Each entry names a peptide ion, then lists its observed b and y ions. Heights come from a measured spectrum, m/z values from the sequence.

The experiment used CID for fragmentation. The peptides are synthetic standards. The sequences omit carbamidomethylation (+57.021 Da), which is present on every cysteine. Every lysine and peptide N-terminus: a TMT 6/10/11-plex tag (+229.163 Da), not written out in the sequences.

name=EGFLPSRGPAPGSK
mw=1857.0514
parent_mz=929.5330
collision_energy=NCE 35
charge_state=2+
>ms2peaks
359.213; 7 [b1] / 376.276; 9 [y1] / 416.234; 10 [b2] / 463.308; 5 [y2] / 520.329; 3 [y3] / 563.303; 42 [b3] /
591.843; 6 [y10^2] / 617.382; 55 [y4] / 621.346; 3 [b10^2] / 648.385; 18 [y11^2] / 669.872; 2 [b11^2] / 676.387; 40 [b4] /
688.419; 4 [y5] / 698.383; 3 [b12^2] / 721.919; 3 [y12^2] / 741.899; 6 [b13^2] / 750.430; 100 [y13^2] / 773.440; 5 [b5] /
785.472; 9 [y6] / 842.493; 38 [y7] / 860.472; 4 [b6] / 998.594; 5 [y8] / 1016.573; 17 [b7] / 1073.594; 5 [b8] /
1085.626; 4 [y9] / 1170.647; 1 [b9] / 1182.679; 59 [y10] / 1241.684; 26 [b10] / 1295.763; 12 [y11] / 1395.758; 2 [b12] /
1442.832; 3 [y12] / 1482.790; 5 [b13] / 1499.853; 13 [y13]

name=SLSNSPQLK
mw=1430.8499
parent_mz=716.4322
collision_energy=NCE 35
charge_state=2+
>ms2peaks
317.202; 43 [b1] / 357.739; 2 [y4^2] / 376.276; 92 [y1] / 401.255; 3 [y5^2] / 430.286; 41 [b2] / 489.360; 77 [y2] /
517.318; 41 [b3] / 558.335; 6 [y8^2] / 617.418; 19 [y3] / 631.361; 100 [b4] / 718.393; 10 [b5] / 801.503; 70 [y5] /
815.446; 4 [b6] / 915.546; 58 [y6] / 943.505; 51 [b7] / 1002.578; 78 [y7] / 1056.589; 49 [b8] / 1115.662; 34 [y8]

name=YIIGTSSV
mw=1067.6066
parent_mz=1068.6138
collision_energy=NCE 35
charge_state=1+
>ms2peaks
393.234; 54 [b1] / 506.318; 100 [b2] / 563.304; 3 [y6] / 619.402; 98 [b3] / 676.388; 57 [y7] / 777.471; 73 [b5] /
864.503; 58 [b6] / 951.535; 45 [b7]

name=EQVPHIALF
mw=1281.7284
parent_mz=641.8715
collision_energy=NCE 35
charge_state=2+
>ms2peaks
279.170; 1 [y2] / 410.729; 43 [b5^2] / 467.271; 33 [b6^2] / 487.271; 2 [b2] / 502.790; 100 [b7^2] / 559.332; 77 [b8^2] /
586.340; 16 [b3] / 683.393; 1 [b4] / 697.403; 5 [y6] / 820.451; 8 [b5] / 933.536; 2 [b6]

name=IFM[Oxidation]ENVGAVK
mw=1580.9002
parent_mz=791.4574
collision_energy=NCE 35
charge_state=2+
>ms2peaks
343.254; 56 [b1] / 376.276; 93 [y1] / 475.344; 35 [y2] / 490.323; 35 [b2] / 546.381; 19 [y3] / 546.800; 4 [y8^2] /
603.403; 100 [y4] / 620.334; 2 [y9^2] / 637.358; 12 [b3] / 702.471; 49 [y5] / 766.401; 22 [b4] / 816.514; 62 [y6] /
880.444; 19 [b5] / 945.557; 25 [y7] / 979.512; 41 [b6] / 1036.533; 9 [b7] / 1092.592; 14 [y8] / 1107.571; 20 [b8] /
1206.639; 38 [b9] / 1239.661; 41 [y9]

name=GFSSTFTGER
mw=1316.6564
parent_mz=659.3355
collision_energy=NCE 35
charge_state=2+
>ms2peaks
287.192; 23 [b1] / 304.162; 2 [y2] / 361.183; 6 [y3] / 434.260; 28 [b2] / 462.231; 12 [y4] / 521.292; 23 [b3] /
608.324; 22 [b4] / 609.299; 17 [y5] / 709.372; 53 [b5] / 710.347; 19 [y6] / 797.379; 24 [y7] / 856.440; 61 [b6] /
884.411; 46 [y8] / 957.488; 60 [b7] / 1014.509; 24 [b8] / 1031.479; 26 [y9] / 1143.552; 100 [b9]

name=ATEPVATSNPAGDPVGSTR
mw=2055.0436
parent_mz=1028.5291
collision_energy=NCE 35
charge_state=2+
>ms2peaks
301.207; 2 [b1] / 402.255; 4 [b2] / 420.220; 2 [y4] / 531.298; 16 [b3] / 616.341; 100 [y6] / 628.350; 3 [b4] /
714.857; 1 [y15^2] / 727.419; 9 [b5] / 788.390; 1 [y8] / 798.456; 7 [b6] / 878.429; 1 [y18^2] / 899.504; 5 [b7] /
956.480; 13 [y10] / 986.536; 6 [b8] / 1070.522; 1 [y11] / 1100.578; 10 [b9] / 1157.555; 4 [y12] / 1258.602; 8 [y13] /
1268.668; 4 [b11] / 1325.690; 1 [b12] / 1329.639; 9 [y14] / 1440.717; 67 [b13] / 1525.760; 19 [y16] / 1636.838; 2 [b15] /
1654.803; 1 [y17] / 1755.851; 2 [y18] / 1881.939; 2 [b18]

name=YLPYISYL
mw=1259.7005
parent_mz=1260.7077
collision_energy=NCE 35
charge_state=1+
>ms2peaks
393.234; 23 [b1] / 506.318; 77 [b2] / 603.370; 5 [b3] / 755.397; 19 [y6] / 766.434; 60 [b4] / 868.482; 13 [y7] /
879.518; 92 [b5] / 966.550; 62 [b6] / 1129.613; 100 [b7]

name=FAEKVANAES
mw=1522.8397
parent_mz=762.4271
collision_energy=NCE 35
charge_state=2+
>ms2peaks
377.239; 8 [b1] / 420.173; 2 [y4] / 448.276; 5 [b2] / 517.326; 22 [b5^2] / 538.793; 3 [y8^2] / 552.845; 32 [b6^2] /
577.318; 13 [b3] / 609.866; 77 [b7^2] / 645.385; 61 [b8^2] / 709.906; 100 [b9^2] / 934.576; 5 [b4] / 947.536; 12 [y7] /
1033.645; 5 [b5] / 1076.578; 6 [y8] / 1104.682; 4 [b6] / 1147.616; 11 [y9] / 1218.725; 1 [b7]

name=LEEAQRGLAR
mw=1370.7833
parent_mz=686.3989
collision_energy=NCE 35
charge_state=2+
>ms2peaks
343.254; 24 [b1] / 359.240; 10 [y3] / 386.233; 10 [y7^2] / 416.262; 34 [y4] / 450.754; 14 [y8^2] / 472.297; 66 [b2] /
478.772; 24 [b6^2] / 507.283; 7 [b7^2] / 515.275; 14 [y9^2] / 563.825; 24 [b8^2] / 572.363; 21 [y5] / 599.343; 97 [b9^2] /
601.339; 93 [b3] / 672.377; 48 [b4] / 700.421; 14 [y6] / 771.458; 34 [y7] / 800.435; 38 [b5] / 900.501; 34 [y8] /
956.536; 21 [b6] / 1013.558; 21 [b7] / 1029.544; 10 [y9] / 1126.642; 14 [b8] / 1197.679; 100 [b9]

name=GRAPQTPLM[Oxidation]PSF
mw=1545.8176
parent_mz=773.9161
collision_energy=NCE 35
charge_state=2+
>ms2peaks
253.118; 4 [y2] / 287.192; 1 [b1] / 350.171; 29 [y3] / 420.748; 3 [b6^2] / 443.293; 7 [b2] / 497.206; 7 [y4] /
514.330; 10 [b3] / 525.817; 24 [b8^2] / 599.334; 100 [b9^2] / 610.291; 4 [y5] / 611.383; 30 [b4] / 647.861; 10 [b10^2] /
691.377; 46 [b11^2] / 707.343; 22 [y6] / 739.441; 15 [b5] / 808.391; 5 [y7] / 840.489; 33 [b6] / 1033.502; 12 [y9] /
1050.626; 19 [b8] / 1104.539; 3 [y10] / 1197.661; 48 [b9] / 1260.641; 1 [y11]

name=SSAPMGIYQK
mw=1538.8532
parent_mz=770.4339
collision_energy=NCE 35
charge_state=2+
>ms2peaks
317.202; 10 [b1] / 376.276; 26 [y1] / 404.234; 25 [b2] / 475.271; 42 [b3] / 504.334; 14 [y2] / 533.302; 2 [y7^2] /
568.820; 1 [y8^2] / 572.324; 3 [b4] / 667.398; 41 [y3] / 703.365; 15 [b5] / 760.386; 13 [b6] / 780.482; 4 [y4] /
837.503; 24 [y5] / 873.470; 24 [b7] / 968.544; 7 [y6] / 1036.533; 12 [b8] / 1065.596; 100 [y7] / 1136.634; 13 [y8] /
1164.592; 12 [b9] / 1223.666; 13 [y9]

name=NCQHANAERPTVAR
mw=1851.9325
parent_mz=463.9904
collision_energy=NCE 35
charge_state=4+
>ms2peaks
173.116; 1 [y3^2] / 175.119; 7 [y1] / 246.156; 2 [y2] / 272.166; 7 [y5^2] / 300.507; 1 [y8^3] / 344.213; 6 [b1] /
345.224; 4 [y3] / 350.217; 9 [y6^2] / 362.200; 19 [y10^3] / 385.184; 40 [b4^2] / 407.886; 41 [y11^3] / 414.738; 5 [y7^2] /
420.703; 25 [b5^2] / 437.546; 37 [b9^3] / 446.272; 11 [y4] / 450.257; 20 [y8^2] / 477.724; 8 [b6^2] / 503.579; 4 [b11^3] /
504.244; 11 [b2] / 507.278; 70 [y9^2] / 513.243; 10 [b7^2] / 536.602; 8 [b12^3] / 542.797; 96 [y10^2] / 543.325; 100 [y5] /
560.281; 24 [b13^3] / 577.764; 6 [b8^2] / 611.326; 49 [y11^2] / 632.302; 38 [b3] / 754.865; 1 [b11^2] / 755.371; 2 [y13^2] /
769.361; 2 [b4] / 804.399; 1 [b12^2] / 839.918; 2 [b13^2] / 840.398; 2 [b5]

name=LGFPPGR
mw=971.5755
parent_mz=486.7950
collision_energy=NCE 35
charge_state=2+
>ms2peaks
175.119; 12 [y1] / 232.140; 1 [y2] / 287.161; 3 [y5^2] / 315.672; 14 [y6^2] / 329.193; 4 [y3] / 343.254; 18 [b1] /
400.276; 21 [b2] / 426.246; 33 [y4] / 547.344; 100 [b3] / 573.314; 10 [y5] / 630.336; 52 [y6] / 644.397; 7 [b4] /
798.471; 23 [b6]